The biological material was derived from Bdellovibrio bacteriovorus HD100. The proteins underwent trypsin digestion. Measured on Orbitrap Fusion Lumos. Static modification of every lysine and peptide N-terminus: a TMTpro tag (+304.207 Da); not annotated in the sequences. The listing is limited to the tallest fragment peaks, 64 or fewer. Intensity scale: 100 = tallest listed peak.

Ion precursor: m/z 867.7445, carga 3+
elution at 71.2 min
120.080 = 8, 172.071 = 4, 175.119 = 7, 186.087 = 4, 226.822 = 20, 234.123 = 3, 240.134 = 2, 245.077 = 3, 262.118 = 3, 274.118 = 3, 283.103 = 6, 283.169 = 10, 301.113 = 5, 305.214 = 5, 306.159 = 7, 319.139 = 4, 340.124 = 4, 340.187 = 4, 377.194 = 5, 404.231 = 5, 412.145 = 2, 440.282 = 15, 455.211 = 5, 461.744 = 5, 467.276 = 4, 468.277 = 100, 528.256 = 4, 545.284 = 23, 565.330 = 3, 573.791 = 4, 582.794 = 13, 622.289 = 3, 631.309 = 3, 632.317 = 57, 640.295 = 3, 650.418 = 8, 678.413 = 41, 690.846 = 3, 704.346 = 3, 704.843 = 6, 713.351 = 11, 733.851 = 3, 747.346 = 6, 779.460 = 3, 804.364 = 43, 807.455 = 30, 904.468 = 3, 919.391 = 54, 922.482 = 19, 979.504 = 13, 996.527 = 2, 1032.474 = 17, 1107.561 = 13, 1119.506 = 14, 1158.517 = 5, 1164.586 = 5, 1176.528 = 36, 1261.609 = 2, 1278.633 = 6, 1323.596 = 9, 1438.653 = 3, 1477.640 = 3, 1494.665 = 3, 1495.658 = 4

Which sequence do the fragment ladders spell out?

Since the precursor at m/z 867.7445 has charge 3+, its neutral mass is 2600.212 Da.

The y-ion series, read from the C-terminus, with a start of 19.018 (water plus a proton):
y1 175.119: +156.101 = R
y2 306.159: +131.040 = M
y3 377.194: +71.035 = A
y5 545.284: +168.090 = a gap, perhaps A + P
y6 632.317: +87.033 = S
y7 747.346: +115.029 = D
y8 804.364: +57.018 = G
y9 919.391: +115.027 = D
y10 1032.474: +113.083 = L/I
y11 1119.506: +87.032 = S
y12 1176.528: +57.022 = G
y13 1323.596: +147.068 = F
y15 1494.665: +171.069 = a gap, perhaps G + N
Subtracting the last y ion from MH+: 1106.55 = a stretch that the mass alone does not identify

b series, reading in from the N-terminus, initial value a proton (1.007):
b1 468.277: +467.270 = Y with the terminal +304.21
b2 565.330: +97.053 = P
b3 678.413: +113.083 = L/I
b4 807.455: +129.042 = E
b5 922.482: +115.027 = D
b6 979.504: +57.022 = G
b7 1107.561: +128.057 = Q
b8 1164.586: +57.025 = G
b9 1278.633: +114.047 = N

So far the sequence reads YPLEDGQGNFGSLDGDS[168.090]AMR, with masses in place of the unread parts. Leu and Ile weigh the same, so both are written L.

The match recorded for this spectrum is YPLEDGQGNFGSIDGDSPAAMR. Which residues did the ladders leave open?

PA accounts for the 168.090 gap (calc. 168.090).
Peptide mass: 2600.214 Da (calculated).

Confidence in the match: 0.99
Ion assignments: immonium F = 120.080, internal GN = 172.071, y1 = 175.119, internal GQ = 186.087, internal NF-CO = 234.123, internal PAA = 240.134, internal ED = 245.077, internal NF = 262.118, internal DGQ = 301.113, tag ion = 305.214, y2 = 306.159, internal GNF = 319.139, internal PLE = 340.187, y3 = 377.194, a1 = 440.282, internal PLED = 455.211, b1 = 468.277, y5-NH3 = 528.256, y5 = 545.284, b2 = 565.330, y6 = 632.317, internal PLEDGQ = 640.295, a3 = 650.418, b3 = 678.413, y7 = 747.346, a4 = 779.460, y8 = 804.364, b4 = 807.455, b5-H2O = 904.468, y9 = 919.391, b5 = 922.482, b6 = 979.504, y10 = 1032.474, b7 = 1107.561, y11 = 1119.506, y12-H2O = 1158.517, b8 = 1164.586, y12 = 1176.528, b9-NH3 = 1261.609, b9 = 1278.633, y13 = 1323.596, y15-NH3 = 1477.640, y15 = 1494.665, y15 13C = 1495.658